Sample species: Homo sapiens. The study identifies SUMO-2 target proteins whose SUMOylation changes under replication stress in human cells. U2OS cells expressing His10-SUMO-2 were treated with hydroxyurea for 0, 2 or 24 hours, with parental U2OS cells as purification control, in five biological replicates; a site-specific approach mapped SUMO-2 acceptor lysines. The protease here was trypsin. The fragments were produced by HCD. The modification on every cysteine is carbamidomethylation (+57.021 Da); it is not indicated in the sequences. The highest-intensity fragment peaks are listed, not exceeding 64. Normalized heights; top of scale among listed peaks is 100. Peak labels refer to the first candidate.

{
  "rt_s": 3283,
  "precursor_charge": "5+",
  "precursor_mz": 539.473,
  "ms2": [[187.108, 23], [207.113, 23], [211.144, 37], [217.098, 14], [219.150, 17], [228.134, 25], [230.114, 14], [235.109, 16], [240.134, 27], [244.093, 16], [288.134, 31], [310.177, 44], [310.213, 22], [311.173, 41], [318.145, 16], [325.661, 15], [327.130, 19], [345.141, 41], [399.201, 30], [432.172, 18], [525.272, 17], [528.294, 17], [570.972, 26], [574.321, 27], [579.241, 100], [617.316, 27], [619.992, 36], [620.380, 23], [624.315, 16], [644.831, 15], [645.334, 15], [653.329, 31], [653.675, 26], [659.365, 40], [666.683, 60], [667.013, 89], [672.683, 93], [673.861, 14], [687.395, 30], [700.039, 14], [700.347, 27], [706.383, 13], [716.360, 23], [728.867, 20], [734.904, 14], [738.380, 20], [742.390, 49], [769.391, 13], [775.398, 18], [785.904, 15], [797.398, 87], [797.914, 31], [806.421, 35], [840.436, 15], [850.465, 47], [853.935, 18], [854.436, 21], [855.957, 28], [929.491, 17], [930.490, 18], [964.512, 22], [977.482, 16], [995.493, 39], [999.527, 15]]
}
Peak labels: a2 (207.113), b2-H2O (217.098), b2 (235.109), y2 (310.177), b3-H2O (318.145), int TQD-H2O (327.130), int TQD (345.141), int STQD (432.172), y13 3+ (570.972), b5 (579.241), y9 2+ (617.316), y14 3+ (619.992), y15 3+ (653.675), y16 3+ (672.683), y10 2+ (673.861), y11 2+ (742.390), y12-NH3 2+ (797.914), y12 2+ (806.421), y13 2+ (855.957), y14 2+ (929.491), y16-H2O 2+ (999.527)
Proposed sequence: FSTQDVGTFVQHIHRHNEIHYK [99%]
Calculated monoisotopic mass: 2692.3259 Da | Intensity explained: 38% | Bond coverage: 11 of 21 | Protein: Zinc finger protein 518A (ZNF518A, Q6AHZ1) | Organism: Homo sapiens | Residues whose order the peaks leave open: F1-S2, T3-D5, H14-H20, Y21-K22